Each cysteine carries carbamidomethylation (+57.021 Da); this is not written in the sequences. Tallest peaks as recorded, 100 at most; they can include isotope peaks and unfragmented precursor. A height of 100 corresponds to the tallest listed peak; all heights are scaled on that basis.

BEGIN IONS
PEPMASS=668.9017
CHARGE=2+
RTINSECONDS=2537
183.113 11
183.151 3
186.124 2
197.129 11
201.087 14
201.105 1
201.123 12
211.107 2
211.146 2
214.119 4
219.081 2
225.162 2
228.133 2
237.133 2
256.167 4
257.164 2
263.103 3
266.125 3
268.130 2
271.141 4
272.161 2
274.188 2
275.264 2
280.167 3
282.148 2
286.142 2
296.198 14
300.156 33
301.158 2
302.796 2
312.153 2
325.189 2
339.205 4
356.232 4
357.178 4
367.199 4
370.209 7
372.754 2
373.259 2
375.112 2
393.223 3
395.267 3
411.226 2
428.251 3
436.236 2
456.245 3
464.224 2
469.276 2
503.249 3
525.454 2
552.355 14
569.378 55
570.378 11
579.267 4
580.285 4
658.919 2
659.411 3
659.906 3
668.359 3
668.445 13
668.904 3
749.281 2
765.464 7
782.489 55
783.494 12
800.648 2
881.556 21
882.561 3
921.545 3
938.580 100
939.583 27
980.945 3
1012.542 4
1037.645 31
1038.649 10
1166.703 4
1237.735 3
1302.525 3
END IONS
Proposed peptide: VAEVGVNVPVVVR [almost certain]
Formula: C60H105N17O17; Share of listed intensity explained: 79%; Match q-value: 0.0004; Peptide ends: one end was not made by the enzyme; Residues the ladder does not order: N7-V8, P9-V11, V12-R13
Fragment matches: 186.12 int VN-28, 197.13 int VP, 201.09 int AE, 214.12 int VN, 256.17 int VGV, 257.16 y2-17, 268.13 int EVG-18, 271.14 int GVN, 272.16 a3, 274.19 y2, 282.15 b3-18, 286.14 int EVG, 296.20 int VPV, 300.16 b3, 301.16 b3 13C, 356.23 y3-17, 357.18 int AEVG, 370.21 int VGVN, 395.27 int VPVV, 428.25 a5, 456.25 b5, 552.36 y5-17, 569.38 y5, 570.38 y5 13C, 668.90 prec^2, 765.46 y7-17, 782.49 y7, 783.49 y7 13C, 881.56 y8, 882.56 y8 13C, 921.55 y9-17, 938.58 y9, 939.58 y9 13C, 1037.65 y10, 1038.65 y10 13C, 1166.70 y11, 1237.74 y12

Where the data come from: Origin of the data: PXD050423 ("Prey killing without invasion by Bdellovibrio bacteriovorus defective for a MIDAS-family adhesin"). Urea denaturation, TCEP reduction, chloroacetamide alkylation, LysC and trypsin digestion, C18 stage-tip desalting; nanoLC (C18, 120 min gradient) on Q Exactive, DDA, HCD. Sample details: organism: Escherichia coli prey with Bdellovibrio bacteriovorus predator; strain: B. bacteriovorus HD100 Δbd0875 on E. coli S17-1; material: empty bdelloplasts enriched by Percoll gradient; genotype: predator deletion of bd0875 (MIDAS adhesin). Digest: trypsin. Instrument used: Q Exactive. Fragmentation used: HCD.